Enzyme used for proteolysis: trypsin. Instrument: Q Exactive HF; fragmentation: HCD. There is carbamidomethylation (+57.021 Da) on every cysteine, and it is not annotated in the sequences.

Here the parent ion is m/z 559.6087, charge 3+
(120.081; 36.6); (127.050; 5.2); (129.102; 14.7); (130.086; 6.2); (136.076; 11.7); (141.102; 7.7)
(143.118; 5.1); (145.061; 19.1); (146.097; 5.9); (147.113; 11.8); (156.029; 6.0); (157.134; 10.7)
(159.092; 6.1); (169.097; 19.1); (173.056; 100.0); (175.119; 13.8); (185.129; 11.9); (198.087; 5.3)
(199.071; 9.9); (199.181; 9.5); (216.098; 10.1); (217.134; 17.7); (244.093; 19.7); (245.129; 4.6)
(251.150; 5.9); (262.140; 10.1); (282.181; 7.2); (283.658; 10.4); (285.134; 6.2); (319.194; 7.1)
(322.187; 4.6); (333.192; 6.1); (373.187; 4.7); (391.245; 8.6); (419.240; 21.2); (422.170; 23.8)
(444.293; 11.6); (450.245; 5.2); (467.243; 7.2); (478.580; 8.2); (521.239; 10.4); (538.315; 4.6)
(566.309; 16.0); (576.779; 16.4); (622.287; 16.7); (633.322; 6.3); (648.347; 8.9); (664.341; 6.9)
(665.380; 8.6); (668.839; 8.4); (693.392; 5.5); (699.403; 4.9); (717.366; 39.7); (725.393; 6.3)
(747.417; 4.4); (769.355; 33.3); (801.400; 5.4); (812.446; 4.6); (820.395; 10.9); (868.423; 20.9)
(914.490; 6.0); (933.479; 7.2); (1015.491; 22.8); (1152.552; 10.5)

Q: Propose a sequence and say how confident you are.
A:
* DGAPALHFVFTVCDK [99%]

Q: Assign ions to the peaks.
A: 173.056: b2, 717.366: y12++, 120.081: immonium F, 769.355: y6, 422.170: y3, 1015.491: y8, 419.240: int. PALH, 868.423: y7, 244.093: b3, 145.061: a2, 169.097: int. AP, 622.287: y5, 576.779: y9++, 566.309: int. PALHF, 129.102: y1-H2O, 185.129: int. AL, 147.113: y1, 157.134: int. AL-CO, 1152.552: y9, 521.239: y4, 216.098: a3, 262.140: y2, 665.380: int. PALHFV, 668.839: y11++, 478.580: y12+++, 141.102: int. AP-CO, 282.181: int. PAL, 633.322: y10++, 285.134: int. HF, 130.086: y1-NH3, 251.150: int. LH, 322.187: int. ALH